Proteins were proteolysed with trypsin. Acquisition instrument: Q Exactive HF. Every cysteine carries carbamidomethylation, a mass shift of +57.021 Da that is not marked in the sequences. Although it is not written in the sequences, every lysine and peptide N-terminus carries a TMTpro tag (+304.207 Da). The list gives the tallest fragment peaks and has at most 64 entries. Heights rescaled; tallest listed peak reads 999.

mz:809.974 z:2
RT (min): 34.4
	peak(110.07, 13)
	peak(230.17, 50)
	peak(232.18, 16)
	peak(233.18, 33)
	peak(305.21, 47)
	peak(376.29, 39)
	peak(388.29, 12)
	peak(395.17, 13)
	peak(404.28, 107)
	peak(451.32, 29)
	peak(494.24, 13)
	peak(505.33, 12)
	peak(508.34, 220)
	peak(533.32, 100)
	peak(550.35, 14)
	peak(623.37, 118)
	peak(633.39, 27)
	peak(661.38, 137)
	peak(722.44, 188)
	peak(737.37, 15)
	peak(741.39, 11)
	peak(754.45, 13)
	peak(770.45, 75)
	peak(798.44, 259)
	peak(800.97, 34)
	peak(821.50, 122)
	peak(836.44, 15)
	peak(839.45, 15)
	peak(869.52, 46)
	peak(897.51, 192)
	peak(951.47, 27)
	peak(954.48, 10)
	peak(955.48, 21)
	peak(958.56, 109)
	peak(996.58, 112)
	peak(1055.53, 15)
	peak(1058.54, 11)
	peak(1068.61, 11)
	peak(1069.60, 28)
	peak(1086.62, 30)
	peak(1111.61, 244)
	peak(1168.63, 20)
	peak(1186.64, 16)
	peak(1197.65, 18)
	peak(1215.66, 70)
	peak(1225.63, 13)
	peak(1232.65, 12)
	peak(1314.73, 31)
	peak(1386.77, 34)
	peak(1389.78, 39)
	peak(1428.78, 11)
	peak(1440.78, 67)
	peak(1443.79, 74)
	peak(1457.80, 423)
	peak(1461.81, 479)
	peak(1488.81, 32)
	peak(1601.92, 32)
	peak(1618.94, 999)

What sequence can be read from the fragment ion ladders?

A neutral mass of 1617.933 Da follows from the precursor at m/z 809.974 with charge 2+.

y series read C-terminus first; origin at water plus a proton (19.018):
y1 451.32: +432.30 = K(+304.21)
y2 508.34: +57.02 = G
y3 623.37: +115.03 = D
y4 722.44: +99.07 = V
y5 821.50: +99.06 = V
y6 958.56: +137.06 = H
y7 1086.62: +128.06 = Q
y8 1215.66: +129.04 = E
From the last y ion up to MH+: 403.28 = V with the terminal +304.21

Take a proton (1.007) as the start and read the b series from the N-terminus:
b1 404.28: +403.27 = V with the terminal +304.21
b2 533.32: +129.04 = E
b3 661.38: +128.06 = Q
b4 798.44: +137.06 = H
b5 897.51: +99.07 = V
b6 996.58: +99.07 = V
b7 1111.61: +115.03 = D
b8 1168.63: +57.02 = G
Gap from the last b ion to MH+ - H2O: 432.30 = K(+304.21)

matched_peptide = VEQHVVDGK; calculated_mass = 1617.934 Da.

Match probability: 0.99
Fragment annotation:
110.07: immonium H
305.21: tag ion
376.29: a1
395.17: int. EQH
404.28: b1
451.32: y1
494.24: int. EQHV
505.33: a2
508.34: y2
533.32: b2
623.37: y3
633.39: a3
661.38: b3
722.44: y4
770.45: a4
798.44: b4
800.97: prec-H2O 2+
821.50: y5
869.52: a5
897.51: b5
958.56: y6
996.58: b6
1068.61: y7-H2O
1069.60: y7-NH3
1086.62: y7
1111.61: b7
1168.63: b8
1197.65: y8-H2O
1215.66: y8
1618.94: prec